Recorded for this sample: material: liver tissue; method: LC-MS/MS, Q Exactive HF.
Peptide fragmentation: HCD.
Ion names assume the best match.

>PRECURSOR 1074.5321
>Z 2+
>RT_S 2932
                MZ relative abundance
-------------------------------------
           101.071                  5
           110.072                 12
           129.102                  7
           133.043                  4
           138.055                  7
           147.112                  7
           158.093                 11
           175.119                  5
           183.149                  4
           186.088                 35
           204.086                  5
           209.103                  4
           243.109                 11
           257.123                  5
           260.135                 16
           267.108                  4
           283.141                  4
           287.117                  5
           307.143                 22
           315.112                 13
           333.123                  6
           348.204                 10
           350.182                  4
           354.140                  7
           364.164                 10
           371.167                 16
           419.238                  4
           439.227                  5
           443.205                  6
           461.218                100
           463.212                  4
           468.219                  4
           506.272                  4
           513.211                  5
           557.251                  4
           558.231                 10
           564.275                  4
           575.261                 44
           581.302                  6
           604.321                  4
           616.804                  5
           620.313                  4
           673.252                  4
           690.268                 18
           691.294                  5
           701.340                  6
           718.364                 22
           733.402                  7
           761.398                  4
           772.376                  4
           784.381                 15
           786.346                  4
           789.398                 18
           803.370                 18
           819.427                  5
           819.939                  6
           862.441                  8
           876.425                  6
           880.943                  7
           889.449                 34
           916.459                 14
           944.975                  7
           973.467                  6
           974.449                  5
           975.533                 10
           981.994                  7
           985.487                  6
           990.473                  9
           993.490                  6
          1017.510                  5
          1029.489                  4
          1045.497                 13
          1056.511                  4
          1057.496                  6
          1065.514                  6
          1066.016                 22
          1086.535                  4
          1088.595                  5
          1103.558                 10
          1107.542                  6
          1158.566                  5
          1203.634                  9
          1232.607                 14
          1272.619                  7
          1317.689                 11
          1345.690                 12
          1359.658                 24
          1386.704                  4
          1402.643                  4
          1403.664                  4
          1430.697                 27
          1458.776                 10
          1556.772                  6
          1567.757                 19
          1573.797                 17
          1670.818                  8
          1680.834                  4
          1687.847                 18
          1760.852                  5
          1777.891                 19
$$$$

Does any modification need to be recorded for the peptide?
Yes, the following: carbamidomethylation on C19.

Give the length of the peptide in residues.
A total of 20 residues.

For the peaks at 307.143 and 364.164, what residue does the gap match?
It works out to 57.021, which fits glycine (G) (residue mass 57.021).

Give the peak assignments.
147.112,y1
307.143,y2
364.164,y3
461.218,y4
575.261,y5
803.370,y7
916.459,y8
1045.497,y9
1272.619,y11
1359.658,y12
1430.697,y13
1567.757,y14
784.381,y14(2+)
1680.834,y15
1777.891,y16
889.449,y16(2+)
981.994,y18(2+)
1017.510,y19(2+)
186.088,b2
243.109,b3
371.167,b4
468.219,b5
581.302,b6
718.364,b7
789.398,b8
876.425,b9
990.473,b10
1103.558,b11
1232.607,b12
616.804,b12(2+)
1345.690,b13
1458.776,b14
1573.797,b15
1687.847,b16
129.102,y1-H2O
443.205,y4-H2O
558.231,y5-NH3
786.346,y7-NH3
1760.852,y16-NH3
880.943,y16-NH3(2+)
944.975,y17-NH3(2+)
354.140,b4-NH3
564.275,b6-NH3
701.340,b7-NH3
772.376,b8-NH3
1086.535,b11-NH3
1556.772,b15-NH3
1670.818,b16-NH3
158.093,a2
1317.689,a13
1065.514,p-H2O(2+)
1066.016,p-NH3(2+)
209.103,internal HA
257.123,internal AGQ
283.141,internal GQP
315.112,internal PGC[Carbamidomethyl]
348.204,internal PLH
419.238,internal PLHA
506.272,internal PLHAS
620.313,internal PLHASN
101.071,imm(Q)
110.072,imm(H)
133.043,imm(C(cam))

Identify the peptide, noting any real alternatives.
NAGQPLHASNIELLDNPGC[Carbamidomethyl]K (confidence 0.99)

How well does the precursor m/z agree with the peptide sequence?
+3.1 ppm, based on a calculated m/z of 1074.5288.

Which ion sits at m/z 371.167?
Ion b4 is the peak at m/z 371.167: the first 4 residues (NAGQ), charge 1+.

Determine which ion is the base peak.
Peak at m/z 461.218, assigned y4: the last 4 residues (PGCK), charge 1+.